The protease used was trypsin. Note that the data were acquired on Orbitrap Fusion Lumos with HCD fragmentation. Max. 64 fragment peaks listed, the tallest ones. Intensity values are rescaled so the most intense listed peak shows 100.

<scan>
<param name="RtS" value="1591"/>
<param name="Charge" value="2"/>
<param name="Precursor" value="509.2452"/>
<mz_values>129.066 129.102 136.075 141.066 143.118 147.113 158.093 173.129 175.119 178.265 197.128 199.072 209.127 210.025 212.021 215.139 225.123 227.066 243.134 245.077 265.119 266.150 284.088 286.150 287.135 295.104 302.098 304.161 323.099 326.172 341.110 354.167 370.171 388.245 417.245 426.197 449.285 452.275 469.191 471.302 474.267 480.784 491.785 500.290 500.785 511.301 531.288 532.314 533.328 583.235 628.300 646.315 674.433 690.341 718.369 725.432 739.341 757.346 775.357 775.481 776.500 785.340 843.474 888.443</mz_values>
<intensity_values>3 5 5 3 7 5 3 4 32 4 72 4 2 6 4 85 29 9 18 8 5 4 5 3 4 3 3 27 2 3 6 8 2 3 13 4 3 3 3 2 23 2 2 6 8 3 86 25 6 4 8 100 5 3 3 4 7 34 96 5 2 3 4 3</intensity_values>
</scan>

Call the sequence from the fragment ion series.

Neutral mass 1016.476 Da (precursor m/z 509.2452, 2+).

y-ion ladder, read starting at the C-terminus, from H2O plus a proton (19.018):
y1 175.119: +156.101 = R
y2 304.161: +129.042 = E
y3 417.245: +113.084 = L/I
y4 474.267: +57.022 = G
y5 531.288: +57.021 = G
y6 646.315: +115.027 = D
y7 775.357: +129.042 = E
y8 888.443: +113.086 = L/I
Mass difference, last y ion to MH+: 129.04 = E

The matching sequence is ELEDGGLER, which has a calculated mass of 1016.477 Da. These steps cannot tell L from I.

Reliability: very high
Identified fragments: 158.093 y1-NH3; 175.119 y1; 215.139 a2; 225.123 b2-H2O; 227.066 int ED-H2O; 243.134 b2; 245.077 int ED; 266.150 y5++; 284.088 int EDG-H2O; 286.150 y2-H2O; 287.135 y2-NH3; 302.098 int EDG; 304.161 y2; 354.167 b3-H2O; 417.245 y3; 469.191 b4-H2O; 474.267 y4; 531.288 y5; 583.235 b6-H2O; 628.300 y6-H2O; 646.315 y6; 757.346 y7-H2O; 775.357 y7; 888.443 y8